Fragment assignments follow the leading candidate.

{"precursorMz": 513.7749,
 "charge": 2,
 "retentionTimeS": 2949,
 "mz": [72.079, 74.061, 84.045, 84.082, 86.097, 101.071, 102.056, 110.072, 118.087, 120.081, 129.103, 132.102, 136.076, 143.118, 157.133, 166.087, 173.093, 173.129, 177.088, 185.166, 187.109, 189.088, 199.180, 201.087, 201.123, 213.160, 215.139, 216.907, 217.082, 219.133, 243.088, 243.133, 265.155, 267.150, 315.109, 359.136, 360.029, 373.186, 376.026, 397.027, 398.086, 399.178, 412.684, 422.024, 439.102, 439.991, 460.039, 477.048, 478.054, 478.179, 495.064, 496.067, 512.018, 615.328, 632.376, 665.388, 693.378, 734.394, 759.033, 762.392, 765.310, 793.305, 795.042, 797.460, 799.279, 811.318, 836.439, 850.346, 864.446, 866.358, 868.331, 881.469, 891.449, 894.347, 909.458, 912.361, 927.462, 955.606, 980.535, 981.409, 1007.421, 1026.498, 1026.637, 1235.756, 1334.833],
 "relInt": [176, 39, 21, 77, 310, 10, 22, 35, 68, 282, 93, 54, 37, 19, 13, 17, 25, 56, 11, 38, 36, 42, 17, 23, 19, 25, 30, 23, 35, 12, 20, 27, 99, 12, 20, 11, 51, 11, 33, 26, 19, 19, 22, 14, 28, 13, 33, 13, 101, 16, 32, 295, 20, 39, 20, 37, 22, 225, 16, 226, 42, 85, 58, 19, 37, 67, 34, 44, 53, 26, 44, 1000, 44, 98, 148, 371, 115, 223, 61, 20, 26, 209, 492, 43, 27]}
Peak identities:
y1 +V 118.087
y2 +F 265.155
b2 +SE 217.082
b3 +R 373.186
b6 +KGG 615.328
b7 +F 762.392
b8 +F 909.458
b8-18 891.449
a2 189.088
a7 734.394
a8 881.469
imm V 72.079
imm E-18 84.045
imm K-17 84.082
imm E 102.056
imm F 120.081
Sequences that fit:
1. SERKGGFFV, 0.99
Formula: C47H71N13O13
Mass error: +5.7 ppm
Matched intensity: 38%
Cleavages seen: 5 of 8
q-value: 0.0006
Species: Homo sapiens
Neutral mass: 1025.535 Da

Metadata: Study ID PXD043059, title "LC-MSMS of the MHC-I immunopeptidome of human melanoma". The sample is from Homo sapiens. Digestion: none; peptides measured without protease treatment. Spectra were acquired on orbitrap.